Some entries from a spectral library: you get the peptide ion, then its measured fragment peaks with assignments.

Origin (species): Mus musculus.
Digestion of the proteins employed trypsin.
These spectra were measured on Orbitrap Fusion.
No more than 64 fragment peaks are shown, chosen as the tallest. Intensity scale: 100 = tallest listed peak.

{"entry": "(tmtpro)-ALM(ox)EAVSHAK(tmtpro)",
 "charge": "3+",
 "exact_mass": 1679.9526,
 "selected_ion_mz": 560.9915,
 "peaks": [[110.0716, 63, "Imm-H"], [111.8975, 8], [113.4039, 8], [121.2574, 9], [122.1583, 9], [122.2461, 9], [123.7146, 10], [136.4011, 11], [138.8712, 9], [139.4605, 10], [140.6870, 9], [141.5928, 10], [143.7779, 11], [171.8124, 14], [178.8452, 17], [181.5436, 93], [225.0990, 42, "internal SH"], [230.1710, 22], [260.1217, 16], [266.1072, 14], [269.7739, 12], [277.0860, 13, "internal M(ox)E"], [296.1364, 15, "internal SHA"], [305.2151, 18, "tag ion"], [318.6906, 43], [330.2131, 23, "y3^2+"], [351.2129, 27], [351.7918, 13], [376.2534, 52, "b1"], [392.1916, 13], [451.3221, 100, "y1"], [489.3377, 75, "b2"], [522.3593, 98, "y2"], [534.3138, 17], [572.3748, 25, "b3-CH4SO"], [636.3754, 31, "b3"], [659.4180, 30, "y3"], [701.4187, 28, "b4-CH4SO"], [746.4490, 29, "y4"], [755.5967, 14], [765.4158, 33, "b4"], [772.4556, 64, "b5-CH4SO"], [836.4533, 29, "b5"], [860.7768, 15], [940.5433, 25], [1298.6901, 15], [1300.3496, 15], [1618.0216, 18], [1623.3870, 18], [1643.9552, 15]]}
Confidence: very high, 99%

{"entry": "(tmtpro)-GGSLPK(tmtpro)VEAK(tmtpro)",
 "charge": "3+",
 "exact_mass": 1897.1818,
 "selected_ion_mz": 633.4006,
 "peaks": [[142.2176, 7], [178.1668, 10], [198.8704, 10], [208.6145, 10], [212.7478, 8], [228.8497, 9], [230.1710, 62], [232.1777, 44], [305.2157, 49, "tag ion"], [311.8779, 13], [388.2887, 24], [419.2577, 12, "b2"], [444.6188, 10], [451.3215, 54, "y1"], [506.2915, 68, "b3"], [521.5095, 10], [522.3591, 42, "y2"], [530.3667, 13], [591.3806, 50, "a4"], [597.3375, 11], [601.3662, 22, "b4-H2O"], [619.3765, 85, "b4"], [629.4326, 19, "internal PK(tmtpro)V"], [640.4180, 53, "y6^2+"], [644.1111, 9], [651.4016, 42, "y3"], [688.9266, 25, "b8^2+"], [696.9574, 13, "y7^2+"], [733.4518, 22], [750.4700, 25, "y4"], [758.4774, 15, "internal PK(tmtpro)VE"], [776.0795, 11], [797.9979, 12], [864.8679, 11], [869.0320, 32], [869.5333, 38], [870.0322, 81], [943.5989, 11], [961.5541, 16], [989.5978, 13], [1087.6628, 13], [1088.6665, 16], [1118.6952, 15], [1119.6884, 27], [1120.6909, 53], [1122.6984, 39], [1124.7111, 18], [1125.7092, 25], [1142.2717, 11], [1186.2242, 11], [1217.7119, 15], [1279.8252, 17, "y6"], [1290.7635, 14], [1489.8696, 13], [1507.8981, 13], [1535.8268, 13], [1561.9122, 17], [1565.9110, 22], [1575.9235, 54], [1577.9193, 47], [1579.9244, 100], [1583.9395, 56], [1587.9523, 30], [1589.9554, 57]]}
Confidence: very high, 99%

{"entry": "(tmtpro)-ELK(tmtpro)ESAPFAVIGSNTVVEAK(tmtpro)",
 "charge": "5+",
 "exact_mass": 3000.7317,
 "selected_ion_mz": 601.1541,
 "peaks": [[121.8136, 5], [137.6572, 5], [141.7955, 5], [142.8432, 5], [143.0044, 5], [150.7559, 6], [181.5450, 20], [192.4729, 6], [201.1245, 11, "internal TV"], [217.1339, 6, "internal PF-CO"], [227.3127, 6], [237.7754, 5], [245.1295, 12, "internal PF"], [261.6832, 8, "y2^2+"], [262.9606, 7], [285.1208, 9], [305.2152, 8, "tag ion"], [316.1669, 8, "internal APF"], [342.1429, 9], [360.1533, 10, "internal GSNT"], [370.2350, 8], [388.2294, 13], [391.2088, 7], [404.1746, 7], [434.2594, 15, "b1"], [438.4914, 7], [451.3225, 45, "y1"], [457.0864, 6], [490.3278, 27, "b3^2+"], [509.7346, 6], [522.3596, 36, "y2"], [554.8502, 11, "b4^2+"], [562.6445, 7], [589.3609, 25, "b5-H2O^2+"], [598.3652, 35, "b5^2+"], [619.8864, 19], [624.8785, 12, "b6-H2O^2+"], [633.3842, 20], [633.8844, 100, "b6^2+"], [651.4024, 36, "y3"], [682.4119, 7, "b7^2+"], [723.0565, 7], [741.9462, 9], [745.5399, 8], [750.4716, 33, "y4"], [755.9438, 23, "b8^2+"], [777.4642, 11], [791.4633, 60, "b9^2+"], [840.9986, 38, "b10^2+"], [1134.9769, 8], [1174.3245, 7], [1235.6224, 7], [1938.3489, 8]]}
Confidence: very high, 99%

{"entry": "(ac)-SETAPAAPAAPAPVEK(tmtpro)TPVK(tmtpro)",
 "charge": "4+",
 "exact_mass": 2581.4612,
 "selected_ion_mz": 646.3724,
 "peaks": [[141.1026, 32], [167.0822, 5], [169.0976, 65], [169.1341, 15], [173.1289, 6], [181.5442, 16], [195.0770, 16], [197.1290, 16], [199.0719, 10], [201.1236, 5], [213.0874, 21], [219.1347, 19], [240.1350, 67, "internal APA"], [241.0826, 22, "b2-H2O"], [259.0933, 6, "b2"], [305.2157, 9, "tag ion"], [311.1723, 16, "internal APAA"], [316.1150, 5], [324.1204, 11], [326.1716, 6, "internal PVE"], [337.1884, 15, "internal PAAP"], [342.1308, 100, "b3-H2O"], [352.6694, 8], [360.1421, 13, "b3"], [365.2183, 6, "internal PAPV"], [379.7418, 10], [380.2310, 9], [382.2104, 6], [388.2898, 13], [408.2256, 23, "internal PAAPA"], [413.1682, 38, "b4-H2O"], [430.2651, 5], [431.1789, 11, "b4"], [451.2678, 10], [451.3216, 41, "y1"], [479.2625, 19, "internal PAAPAA"], [496.6537, 5], [523.7437, 5], [550.3906, 5, "y2"], [557.2953, 7], [562.3562, 8], [590.9022, 9, "y5^2+"], [640.3318, 5], [655.4231, 11, "y6^2+"], [704.9563, 5, "y7^2+"], [721.3563, 6], [748.4913, 16, "y4"], [753.4841, 38, "y8^2+"], [758.4738, 10, "internal PVEK(tmtpro)"], [789.0005, 7, "y9^2+"], [832.3890, 13], [837.5305, 14, "y10^2+"], [838.0301, 20, "y10^2+ isotope"], [859.5229, 8, "internal PVEK(tmtpro)T"], [917.4818, 5], [926.5663, 7, "internal PAPVEK(tmtpro)"], [945.4751, 6], [1027.6125, 5], [1223.7421, 5], [1304.8025, 5], [1346.8231, 9], [1348.8237, 9], [1514.9105, 5], [1516.9197, 5]]}
Confidence: very high, 99%

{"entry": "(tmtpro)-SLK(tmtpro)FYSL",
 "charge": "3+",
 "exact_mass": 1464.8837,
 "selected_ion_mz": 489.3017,
 "peaks": [[116.0645, 8], [117.5491, 9], [120.0810, 41, "Imm-F"], [120.2251, 9], [136.0760, 45, "Imm-Y"], [143.0956, 8], [146.9015, 10], [148.6609, 8], [149.1253, 9], [149.1346, 10], [149.1389, 12], [149.1529, 13], [149.1574, 20], [149.1622, 15], [149.1667, 31], [149.1717, 27], [149.1758, 36], [149.1862, 100], [149.1913, 37], [149.1955, 33], [149.2005, 38], [149.2052, 19], [149.2097, 23], [149.2144, 12], [149.2191, 13], [149.2233, 14], [149.2279, 9], [149.2327, 12], [149.2421, 12], [149.2653, 10], [149.2739, 10], [152.8603, 10], [161.2544, 8], [162.4173, 9], [181.5354, 18], [219.1348, 36, "y2"], [242.4322, 10], [253.7506, 12], [305.2160, 16, "tag ion"], [321.2445, 13], [324.9031, 12], [388.2266, 18], [388.2888, 14], [392.2470, 20, "b1"], [469.3216, 56, "b3^2+"], [505.3318, 14, "b2"], [528.8590, 17], [542.8544, 22, "b4^2+"], [562.2940, 24], [564.4013, 13], [571.3371, 11], [626.4429, 13], [663.1234, 12], [674.0198, 13], [675.3796, 12], [720.9164, 12], [782.5170, 16], [837.2040, 13], [1170.3313, 13]]}
Confidence: high, 90%

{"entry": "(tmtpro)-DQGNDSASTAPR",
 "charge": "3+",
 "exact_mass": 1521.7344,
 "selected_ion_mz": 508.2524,
 "peaks": [[115.4019, 9], [135.3420, 10], [149.1374, 13], [149.1462, 15], [149.1555, 28], [149.1599, 29], [149.1646, 31], [149.1695, 49], [149.1740, 33], [149.1787, 100], [149.1893, 83], [149.1938, 36], [149.1985, 47], [149.2034, 33], [149.2080, 31], [149.2125, 22], [149.2221, 13], [149.2310, 11], [149.2728, 12], [155.9609, 13], [156.7629, 12], [172.0719, 17], [193.1741, 13], [204.3746, 13], [210.2372, 14], [225.6235, 13], [226.3220, 14], [255.1458, 58, "y2-NH3"], [271.6492, 36], [272.1728, 25, "y2"], [342.5692, 14], [343.2099, 28, "y3"], [362.5573, 13], [380.6339, 16], [406.5363, 17], [420.2430, 77, "b1"], [434.3076, 16], [437.2692, 51], [444.2577, 31, "y4"], [531.2906, 95, "y5"], [548.3026, 34, "b2"], [594.2874, 15], [599.3152, 14], [602.3266, 53, "y6"], [605.3239, 44, "b3"], [689.3600, 51, "y7"], [719.3673, 23, "b4"], [834.3900, 21, "b5"], [966.8795, 15], [1462.7778, 17]]}
Confidence: very high, 99%